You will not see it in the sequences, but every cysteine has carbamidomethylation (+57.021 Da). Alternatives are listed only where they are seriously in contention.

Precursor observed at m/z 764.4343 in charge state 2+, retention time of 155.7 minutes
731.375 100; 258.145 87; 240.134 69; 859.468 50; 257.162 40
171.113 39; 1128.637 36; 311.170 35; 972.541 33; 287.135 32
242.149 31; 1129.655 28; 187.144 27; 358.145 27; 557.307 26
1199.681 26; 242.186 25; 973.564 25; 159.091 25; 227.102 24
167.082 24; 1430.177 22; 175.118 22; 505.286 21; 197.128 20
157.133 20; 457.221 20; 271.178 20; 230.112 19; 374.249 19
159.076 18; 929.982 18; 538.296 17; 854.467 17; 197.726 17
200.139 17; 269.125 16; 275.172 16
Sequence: GLSAAGVLKPEMVQK
Probability correct: 0.99
Close rivals: none close
Chemical formula: C67H118N18O20S
Calculated monoisotopic mass: 1526.8490 Da
Explained intensity: 63%
Bonds covered: 9 of 14
Measured neutral mass: 1526.854 Da
Cleavage: one end was not made by the enzyme
Residues whose order the peaks leave open: G1-L2, G6-V7, P10-E11, M12-V13, Q14-K15
Identified fragments: int SA (159.076), b2 (171.113), int PE (227.102), int SAA (230.112), b3-H2O (240.134), int LK (242.186), y2-H2O (257.162), b3 (258.145), y2 (275.172), int SAAG (287.135), b4-H2O (311.170), int PEM (358.145), y4 (505.286), b7-H2O (538.296), y6 (731.375), y7 (859.468), y8 (972.541), y10 (1128.637), y11 (1199.681)

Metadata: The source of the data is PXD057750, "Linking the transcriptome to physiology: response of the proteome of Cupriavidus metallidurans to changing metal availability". Source species: Cupriavidus metallidurans CH34. The sample: medium: Tris-buffered mineral salt medium with sodium gluconate. The proteins had been digested by trypsin. Spectra from Orbitrap Exploris 480, fragmentation method HCD.